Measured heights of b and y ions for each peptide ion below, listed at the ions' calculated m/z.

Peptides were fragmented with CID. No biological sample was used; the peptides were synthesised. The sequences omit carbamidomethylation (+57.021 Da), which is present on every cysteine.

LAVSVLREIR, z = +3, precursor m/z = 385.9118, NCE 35
175.119|0.01 "y1";
185.128|0.10 "b2";
209.126|0.01 "y3^2+";
284.197|0.01 "b3";
287.177|0.01 "y4^2+";
288.203|0.02 "y2";
343.719|0.01 "y5^2+";
370.245|0.01 "b7^2+";
371.229|0.01 "b4";
393.253|0.01 "y6^2+";
417.246|0.01 "y3";
434.766|0.01 "b8^2+";
436.769|0.10 "y7^2+";
470.297|0.01 "b5";
486.303|1.00 "y8^2+";
521.822|0.16 "y9^2+";
583.381|0.01 "b6";
686.431|0.01 "y5";
868.525|0.01 "b8"

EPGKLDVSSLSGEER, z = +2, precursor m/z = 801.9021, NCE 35
227.103|0.01 "b2";
284.124|0.01 "b3";
304.162|0.12 "y2";
370.203|0.01 "b7^2+";
389.190|0.01 "y7^2+";
412.219|0.03 "b4";
433.204|0.01 "y3";
457.235|0.01 "b9^2+";
482.241|0.01 "y9^2+";
490.226|0.10 "y4";
525.303|0.05 "b5";
557.293|0.02 "b11^2+";
577.258|0.15 "y5";
596.296|0.01 "y11^2+";
640.330|0.08 "b6";
650.325|0.01 "b13^2+";
660.344|0.07 "y12^2+";
688.854|0.52 "y13^2+";
690.342|0.08 "y6";
737.381|1.00 "y14^2+";
739.398|0.13 "b7";
777.374|0.14 "y7";
826.430|0.02 "b8";
864.406|0.40 "y8";
913.463|0.02 "b9";
963.474|0.39 "y9";
1026.547|0.03 "b10";
1078.501|0.40 "y10";
1113.579|0.03 "b11";
1170.600|0.01 "b12";
1191.585|0.35 "y11";
1299.643|0.06 "b13";
1319.680|0.01 "y12";
1376.702|0.02 "y13";
1428.685|0.03 "b14";
1473.754|0.01 "y14"

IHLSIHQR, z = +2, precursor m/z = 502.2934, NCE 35
175.119|0.07 "y1";
226.137|0.02 "b4^2+";
251.150|0.52 "b2";
277.164|0.01 "y4^2+";
303.178|0.09 "y2";
351.208|0.01 "b6^2+";
364.234|0.36 "b3";
377.222|0.10 "y6^2+";
415.238|0.02 "b7^2+";
440.236|0.17 "y3";
445.751|0.55 "y7^2+";
451.266|0.06 "b4";
553.320|0.09 "y4";
564.350|0.04 "b5";
640.353|0.55 "y5";
701.409|0.08 "b6";
753.437|1.00 "y6";
829.468|0.08 "b7";
890.495|0.01 "y7"

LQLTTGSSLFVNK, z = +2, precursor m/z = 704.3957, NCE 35
242.150|0.30 "b2";
261.156|0.12 "y2";
354.208|0.01 "y6^2+";
355.234|0.18 "b3";
360.224|0.12 "y3";
426.235|0.02 "y8^2+";
456.282|0.09 "b4";
507.293|0.28 "y4";
527.282|0.01 "y10^2+";
557.329|0.08 "b5";
583.824|0.06 "y11^2+";
614.351|0.05 "b6";
620.377|0.09 "y5";
647.854|0.09 "y12^2+";
707.409|0.01 "y6";
788.415|0.03 "b8";
794.441|0.17 "y7";
851.462|0.61 "y8";
901.499|0.10 "b9";
952.510|0.51 "y9";
1048.567|0.08 "b10";
1053.557|0.76 "y10";
1147.636|0.15 "b11";
1166.642|1.00 "y11";
1261.679|0.04 "b12";
1294.700|0.01 "y12"

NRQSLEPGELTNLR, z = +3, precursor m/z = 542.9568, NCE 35
175.119|0.01 "y1";
200.109|0.01 "b3^2+";
243.625|0.01 "b4^2+";
252.150|0.01 "y4^2+";
271.151|0.01 "b2";
288.203|0.01 "y2";
300.167|0.02 "b5^2+";
308.692|0.01 "y5^2+";
364.688|0.12 "b6^2+";
373.214|0.01 "y6^2+";
399.210|0.01 "b3";
402.246|0.04 "y3";
413.214|0.02 "b7^2+";
441.725|0.14 "b8^2+";
450.251|1.00 "y8^2+";
486.242|0.02 "b4";
503.294|0.12 "y4";
506.246|0.17 "b9^2+";
514.772|0.04 "y9^2+";
562.788|0.12 "b10^2+";
571.314|0.01 "y10^2+";
599.326|0.05 "b5";
613.312|0.07 "b11^2+";
616.378|0.08 "y5";
670.334|0.03 "b12^2+";
678.859|0.01 "y12^2+";
726.876|0.02 "b13^2+";
728.369|0.45 "b6";
745.420|0.01 "y6";
802.442|0.01 "y7";
825.421|0.01 "b7";
882.443|0.01 "b8";
899.495|0.11 "y8";
1011.485|0.01 "b9";
1028.537|0.01 "y9"

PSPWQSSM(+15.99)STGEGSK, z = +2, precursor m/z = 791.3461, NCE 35
234.145|0.01 "y2";
282.145|0.01 "b3";
291.166|0.02 "y3";
333.159|0.01 "y7^2+";
406.676|0.01 "y8^2+";
420.209|0.01 "y4";
450.192|0.01 "y9^2+";
468.224|0.01 "b4";
477.230|0.03 "y5";
557.738|0.01 "y11^2+";
578.278|0.02 "y6";
596.283|0.03 "b5";
650.777|0.02 "y12^2+";
665.310|0.06 "y7";
683.315|0.01 "b6";
699.304|1.00 "y13^2+";
742.820|0.09 "y14^2+";
770.347|0.01 "b7";
812.345|0.02 "y8";
899.378|0.06 "y9";
917.382|0.01 "b8";
986.410|0.18 "y10";
1004.414|0.01 "b9";
1105.462|0.01 "b10";
1114.468|0.09 "y11";
1162.483|0.01 "b11";
1291.526|0.02 "b12";
1300.547|0.02 "y12";
1348.547|0.01 "b13";
1397.600|0.04 "y13";
1435.579|0.01 "b14";
1484.632|0.01 "y14"

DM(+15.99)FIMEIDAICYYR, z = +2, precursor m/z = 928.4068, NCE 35
263.070|0.01 "b2";
338.182|0.08 "y2";
410.138|0.15 "b3";
480.716|0.01 "y7^2+";
501.246|0.15 "y3";
523.222|0.22 "b4";
537.258|0.10 "y8^2+";
654.263|0.14 "b5";
661.276|0.93 "y4";
667.299|0.03 "y10^2+";
774.360|0.26 "y5";
783.305|0.34 "b6";
797.376|0.21 "y12^2+";
845.397|0.29 "y6";
870.893|0.15 "y13^2+";
896.389|1.00 "b7";
960.424|0.59 "y7";
1011.416|0.13 "b8";
1073.508|0.25 "y8";
1082.453|0.23 "b9";
1195.537|0.50 "b10";
1202.551|0.31 "y9";
1333.592|0.47 "y10";
1355.568|0.12 "b11";
1446.676|0.04 "y11";
1518.631|0.04 "b12";
1593.744|0.04 "y12";
1681.695|0.07 "b13"

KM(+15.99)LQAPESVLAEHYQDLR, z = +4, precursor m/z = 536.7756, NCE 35
175.119|0.01 "y1";
195.114|0.01 "b3^2+";
202.119|0.01 "y3^2+";
259.144|0.03 "b4^2+";
266.148|0.01 "y4^2+";
276.138|0.01 "b2";
288.203|0.09 "y2";
294.662|0.09 "b5^2+";
343.189|0.03 "b6^2+";
347.680|0.01 "y5^2+";
382.196|0.02 "y9^3+";
389.222|0.03 "b3";
403.230|0.01 "y3";
407.710|0.06 "b7^2+";
415.219|0.04 "y10^3+";
416.209|0.02 "y6^2+";
444.230|0.05 "y11^3+";
451.226|0.04 "b8^2+";
480.730|0.08 "y7^2+";
484.250|0.03 "b13^3+";
487.244|0.04 "y12^3+";
500.760|0.19 "b9^2+";
516.249|0.26 "y8^2+";
517.280|0.11 "b4";
519.595|1.00 "y13^3+";
543.274|0.01 "y14^3+";
557.302|0.10 "b10^2+";
572.791|0.56 "y9^2+";
581.291|0.01 "b15^3+";
588.317|0.39 "b5";
592.821|0.05 "b11^2+";
619.633|0.12 "b16^3+";
622.325|0.08 "y10^2+";
623.655|0.01 "y16^3+";
657.342|0.02 "b12^2+";
665.841|0.33 "y11^2+";
685.370|0.05 "b6";
694.352|0.01 "y5";
725.872|0.02 "b13^2+";
730.362|0.10 "y12^2+";
778.889|0.21 "y13^2+";
807.403|0.13 "b14^2+";
814.407|0.05 "y14^2+";
814.413|0.05 "b7";
831.411|0.01 "y6";
871.433|0.01 "b15^2+";
878.437|0.01 "y15^2+";
901.445|0.01 "b8";
960.453|0.01 "y7";
985.488|0.01 "b17^2+";
1000.513|0.01 "b9";
1113.597|0.01 "b10";
1144.575|0.01 "y9"

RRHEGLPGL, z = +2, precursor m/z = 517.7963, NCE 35
189.123|0.03 "y2";
286.176|1.00 "y3";
290.159|0.30 "b4^2+";
313.210|0.18 "b2";
318.670|0.23 "b5^2+";
361.695|0.54 "y7^2+";
375.212|0.47 "b6^2+";
399.260|0.06 "y4";
423.738|0.11 "b7^2+";
439.746|0.02 "y8^2+";
450.268|0.11 "b3";
452.249|0.65 "b8^2+";
456.282|0.02 "y5";
579.311|0.09 "b4";
585.324|0.02 "y6";
636.332|0.04 "b5";
722.383|0.21 "y7";
749.417|0.11 "b6";
846.469|0.01 "b7";
878.484|0.04 "y8";
903.491|0.01 "b8"

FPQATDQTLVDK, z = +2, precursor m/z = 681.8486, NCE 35
245.128|0.05 "b2";
262.140|0.12 "y2";
352.203|0.01 "y6^2+";
361.208|0.09 "y3";
373.187|0.04 "b3";
444.224|0.24 "b4";
460.240|0.03 "y8^2+";
474.292|0.06 "y4";
545.272|0.19 "b5";
559.788|0.08 "y10^2+";
575.340|0.10 "y5";
608.314|1.00 "y11^2+";
660.299|0.19 "b6";
703.398|0.15 "y6";
788.357|0.03 "b7";
818.425|0.12 "y7";
889.405|0.05 "b8";
919.473|0.34 "y8";
990.510|0.42 "y9";
1002.489|0.06 "b9";
1101.557|0.22 "b10";
1118.569|0.17 "y10";
1215.622|0.01 "y11";
1216.584|0.08 "b11"

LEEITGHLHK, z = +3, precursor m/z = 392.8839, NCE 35
142.589|0.01 "y2^2+";
147.113|0.01 "y1";
199.132|0.01 "y3^2+";
243.134|0.28 "b2";
267.661|0.01 "y4^2+";
284.172|0.01 "y2";
372.177|0.03 "b3";
397.256|0.01 "y3";
447.240|0.01 "b8^2+";
467.759|1.00 "y8^2+";
485.261|0.01 "b4";
515.769|0.04 "b9^2+";
532.280|0.50 "y9^2+";
534.315|0.01 "y4";
586.308|0.01 "b5";
591.336|0.01 "y5";
643.330|0.01 "b6";
692.384|0.03 "y6";
780.389|0.01 "b7";
805.468|0.01 "y7";
893.473|0.01 "b8";
934.510|0.01 "y8"

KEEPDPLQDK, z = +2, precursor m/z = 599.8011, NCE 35
258.145|0.09 "b2";
262.140|0.17 "y2";
300.671|0.01 "y5^2+";
348.664|0.01 "b6^2+";
358.185|0.01 "y6^2+";
387.187|0.36 "b3";
390.198|0.20 "y3";
406.711|0.03 "y7^2+";
469.235|0.01 "b8^2+";
471.232|0.06 "y8^2+";
484.240|0.05 "b4";
503.282|0.14 "y4";
526.748|0.01 "b9^2+";
535.754|0.01 "y9^2+";
696.320|0.02 "b6";
715.362|0.03 "y6";
809.404|0.14 "b7";
812.415|1.00 "y7";
937.463|0.19 "b8";
941.457|0.38 "y8";
1052.490|0.36 "b9";
1070.500|0.64 "y9"